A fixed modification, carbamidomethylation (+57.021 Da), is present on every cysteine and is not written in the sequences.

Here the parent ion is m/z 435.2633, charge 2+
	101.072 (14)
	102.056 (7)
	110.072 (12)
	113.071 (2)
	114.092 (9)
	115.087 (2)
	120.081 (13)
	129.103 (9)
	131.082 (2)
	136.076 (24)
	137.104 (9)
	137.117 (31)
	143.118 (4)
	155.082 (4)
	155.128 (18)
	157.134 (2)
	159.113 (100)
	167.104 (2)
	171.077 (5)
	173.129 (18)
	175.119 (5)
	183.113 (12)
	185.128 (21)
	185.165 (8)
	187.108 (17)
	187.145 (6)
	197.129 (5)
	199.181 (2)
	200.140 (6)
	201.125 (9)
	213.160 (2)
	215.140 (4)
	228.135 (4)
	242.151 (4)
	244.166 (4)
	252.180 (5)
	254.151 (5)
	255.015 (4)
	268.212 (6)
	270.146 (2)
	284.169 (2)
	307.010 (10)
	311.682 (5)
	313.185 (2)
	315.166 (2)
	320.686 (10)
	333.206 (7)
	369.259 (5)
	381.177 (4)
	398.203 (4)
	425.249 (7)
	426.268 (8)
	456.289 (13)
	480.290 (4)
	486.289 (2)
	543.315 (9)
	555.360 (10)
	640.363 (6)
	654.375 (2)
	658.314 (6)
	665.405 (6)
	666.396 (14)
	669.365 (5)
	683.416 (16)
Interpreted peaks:
- 155.128: y1
- 268.212: y2
- 369.259: y3
- 456.289: y4
- 555.360: y5
- 683.416: y6
- 187.108: b2
- 315.166: b3
- 137.117: y1-H2O
- 665.405: y6-H2O
- 666.396: y6-NH3
- 333.206: y6-H2O 2+
- 159.113: a2
- 101.072: imm. Q
Proposed peptide: SVQVSTLK(+8.01) - very high
PTMs: a heavy SILAC label on K8
Precursor error: +1.3 ppm
Intensity explained: 44%
Backbone bonds with an ion: 6 of 7
Protein match: Actin-related protein 2/3 complex subunit 1A (ARPC1A, Q92747)
Protein positions: 236-243
Order taken from the database: S1-V2

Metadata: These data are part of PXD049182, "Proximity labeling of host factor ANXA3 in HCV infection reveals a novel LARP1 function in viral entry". The study looks for host proteins near annexin A3 (ANXA3) in hepatitis C virus-infected hepatoma cells, using BioID2 proximity labeling with SILAC quantification. ANXA3-BioID2 or BioID2-only cells, HCV-infected or uninfected, were biotin-labeled. Sample conditions: organism: Homo sapiens; hepatitis C virus; strain: Huh7.5; material: cell lysate streptavidin pull-down; extract: biotinylated proteins, streptavidin enrichment, in-gel trypsin digest. Proteolytic enzyme: trypsin. The measurements used Q Exactive as the mass spectrometer and HCD for fragmentation.